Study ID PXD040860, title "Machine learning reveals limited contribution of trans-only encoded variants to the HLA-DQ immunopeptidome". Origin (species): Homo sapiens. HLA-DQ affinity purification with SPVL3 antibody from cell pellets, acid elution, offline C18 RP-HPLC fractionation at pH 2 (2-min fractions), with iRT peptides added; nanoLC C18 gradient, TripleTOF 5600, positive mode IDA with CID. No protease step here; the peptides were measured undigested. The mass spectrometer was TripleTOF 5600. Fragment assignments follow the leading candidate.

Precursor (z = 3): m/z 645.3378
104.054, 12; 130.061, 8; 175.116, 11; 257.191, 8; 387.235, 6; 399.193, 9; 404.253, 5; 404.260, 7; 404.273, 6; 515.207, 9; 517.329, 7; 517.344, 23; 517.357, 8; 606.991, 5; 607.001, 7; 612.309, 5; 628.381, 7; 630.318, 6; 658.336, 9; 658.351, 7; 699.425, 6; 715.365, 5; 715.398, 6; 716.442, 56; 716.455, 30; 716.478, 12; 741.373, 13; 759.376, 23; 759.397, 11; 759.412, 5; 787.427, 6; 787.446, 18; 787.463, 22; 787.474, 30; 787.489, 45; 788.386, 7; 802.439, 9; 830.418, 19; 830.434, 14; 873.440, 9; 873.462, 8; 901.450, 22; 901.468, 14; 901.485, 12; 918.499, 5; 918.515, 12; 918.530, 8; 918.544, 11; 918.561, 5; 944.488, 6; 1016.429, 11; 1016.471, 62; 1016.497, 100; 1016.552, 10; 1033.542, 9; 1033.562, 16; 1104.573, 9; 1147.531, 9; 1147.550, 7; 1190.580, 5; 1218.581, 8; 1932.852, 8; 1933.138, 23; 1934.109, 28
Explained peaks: 175.116 is y1; 404.260 is y3; 517.344 is y4; 716.442 is y6; 787.474 is y7; 918.515 is y8; 1033.542 is y9; 1104.573 is y10; 606.991 is y16^3+; 658.336 is b5; 759.376 is b6; 830.418 is b7; 901.450 is b8; 1016.471 is b9; 1147.531 is b10; 1218.581 is b11; 387.235 is y3-NH3; 628.381 is y5-NH3; 699.425 is y6-NH3; 901.485 is y8-NH3; 1016.497 is y9-NH3; 630.318 is y12-NH3^2+; 901.468 is y16-NH3^2+; 741.373 is b6-H2O; 873.462 is a8; 104.054 is Imm-M
Suggested sequence: DLRSWTAADMAAQITKR, 99%
Modified residues: none | Theoretical neutral mass: 1932.9840 Da | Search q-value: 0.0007 | Residues the ladder does not order: L2-W5, A12-Q13, T15-K16